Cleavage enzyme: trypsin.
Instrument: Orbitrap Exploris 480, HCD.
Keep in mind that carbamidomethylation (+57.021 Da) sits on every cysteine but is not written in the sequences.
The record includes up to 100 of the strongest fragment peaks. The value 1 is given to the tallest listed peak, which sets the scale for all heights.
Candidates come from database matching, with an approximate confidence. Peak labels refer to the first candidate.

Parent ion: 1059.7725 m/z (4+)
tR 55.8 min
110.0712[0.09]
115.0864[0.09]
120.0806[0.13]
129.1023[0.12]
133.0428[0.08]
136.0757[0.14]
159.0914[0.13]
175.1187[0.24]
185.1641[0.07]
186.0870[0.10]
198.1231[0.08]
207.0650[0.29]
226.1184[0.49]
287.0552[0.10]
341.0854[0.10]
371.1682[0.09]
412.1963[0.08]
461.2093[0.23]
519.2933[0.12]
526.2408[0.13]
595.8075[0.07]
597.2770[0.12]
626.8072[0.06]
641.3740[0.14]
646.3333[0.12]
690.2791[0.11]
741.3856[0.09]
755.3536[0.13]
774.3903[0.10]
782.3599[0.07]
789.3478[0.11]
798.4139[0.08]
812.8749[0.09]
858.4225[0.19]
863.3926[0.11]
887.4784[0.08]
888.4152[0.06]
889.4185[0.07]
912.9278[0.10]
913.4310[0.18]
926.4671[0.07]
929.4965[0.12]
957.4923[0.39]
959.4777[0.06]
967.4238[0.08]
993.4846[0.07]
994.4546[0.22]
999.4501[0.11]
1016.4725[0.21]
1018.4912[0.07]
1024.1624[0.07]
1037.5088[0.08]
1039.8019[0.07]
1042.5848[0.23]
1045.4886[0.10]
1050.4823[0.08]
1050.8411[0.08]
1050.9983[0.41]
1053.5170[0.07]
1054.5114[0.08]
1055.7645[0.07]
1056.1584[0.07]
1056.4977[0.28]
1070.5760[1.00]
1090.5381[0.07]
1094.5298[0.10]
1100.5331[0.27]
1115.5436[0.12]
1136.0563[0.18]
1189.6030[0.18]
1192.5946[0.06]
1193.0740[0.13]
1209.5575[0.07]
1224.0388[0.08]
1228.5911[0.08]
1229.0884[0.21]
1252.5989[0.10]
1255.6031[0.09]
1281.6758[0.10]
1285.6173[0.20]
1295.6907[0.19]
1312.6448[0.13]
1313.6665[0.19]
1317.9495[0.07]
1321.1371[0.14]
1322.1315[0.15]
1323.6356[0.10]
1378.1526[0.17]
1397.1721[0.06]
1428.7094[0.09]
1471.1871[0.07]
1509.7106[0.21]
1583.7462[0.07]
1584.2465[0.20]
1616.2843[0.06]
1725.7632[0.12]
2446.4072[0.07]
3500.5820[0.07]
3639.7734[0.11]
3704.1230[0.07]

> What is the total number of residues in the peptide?
It has 39 residues.

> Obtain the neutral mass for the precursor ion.
M = (m/z − 1.00728) × 4 = 4235.061 Da.

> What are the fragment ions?
175.1187 y1, 461.2093 y4, 690.2791 y6, 789.3478 y7, 888.4152 y8, 1016.4725 y9, 1115.5436 y10, 1252.5989 y11, 626.8072 y11++, 1323.6356 y12, 1509.7106 y14, 755.3536 y14++, 812.8749 y15++, 1725.7632 y16, 863.3926 y16++, 912.9278 y17++, 994.4546 y18++, 1050.9983 y19++, 1100.5331 y20++, 1136.0563 y21++, 1193.0740 y22++, 1228.5911 y23++, 1285.6173 y24++, 1321.1371 y25++, 1378.1526 y26++, 1471.1871 y27++, 1583.7462 y29++, 1056.1584 y29+++, 858.4225 b8, 957.4923 b9, 1070.5760 b10, 1295.6907 b12, 741.3856 b13++, 798.4139 b14++, 926.4671 b17++, 999.4501 y9-NH3, 929.4965 a9, 1042.5848 a10, 186.0870 NA internal, 198.1231 PQ-CO internal, 226.1184 PQ internal, 371.1682 NANA internal, 412.1963 PQW internal, 526.2408 PQWN internal, 597.2770 PQWNA internal, 110.0712 imm H, 136.0757 imm Y, 159.0914 imm W, 889.4185 y8 M+1, 913.4310 y17++ M+1, 1229.0884 y23++ M+1, 1584.2465 y29++ M+1

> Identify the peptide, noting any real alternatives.
1. GSIRQNAMVLPQWNANANAVLYVTDGEAHVQVVNDNGDR (99%)

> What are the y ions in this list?
y1, y4, y6, y7, y8, y9, y10, y11, y12, y14, y15, y16, y17, y18, y19, y20, y21, y22, y23, y24, y25, y26, y27 and y29.